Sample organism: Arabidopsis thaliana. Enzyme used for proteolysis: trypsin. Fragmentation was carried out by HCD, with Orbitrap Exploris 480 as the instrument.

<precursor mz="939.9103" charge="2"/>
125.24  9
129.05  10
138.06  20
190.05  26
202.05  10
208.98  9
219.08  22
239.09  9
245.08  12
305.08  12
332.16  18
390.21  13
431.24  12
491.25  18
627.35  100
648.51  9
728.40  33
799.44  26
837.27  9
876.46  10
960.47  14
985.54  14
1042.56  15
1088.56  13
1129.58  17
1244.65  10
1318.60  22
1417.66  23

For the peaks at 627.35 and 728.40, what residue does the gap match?
Difference 101.05, in line with threonine (T) (residue mass 101.05).

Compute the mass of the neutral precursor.
Take the m/z, subtract 1.00728, multiply what remains by 2, and you get 1877.806 Da.

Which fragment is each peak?
190.05 [b1], 245.08 [internal DE], 305.08 [b2], 431.24 [y3], 627.35 [y5], 728.40 [y6], 799.44 [y7], 985.54 [y9], 1042.56 [y10], 1129.58 [y11]

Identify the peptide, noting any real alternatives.
[Acetyl]-M[Oxidation]DESGGDSGSVATPVQQR 0.99
Probably co-isolated: AM[Oxidation]LEVDDQQQNVTSQR (2+, m/z 939.44): 219.08 [b2], 332.16 [b3], 390.21 [y3], 491.25 [y4], 1318.60 [y11], 1417.66 [y12]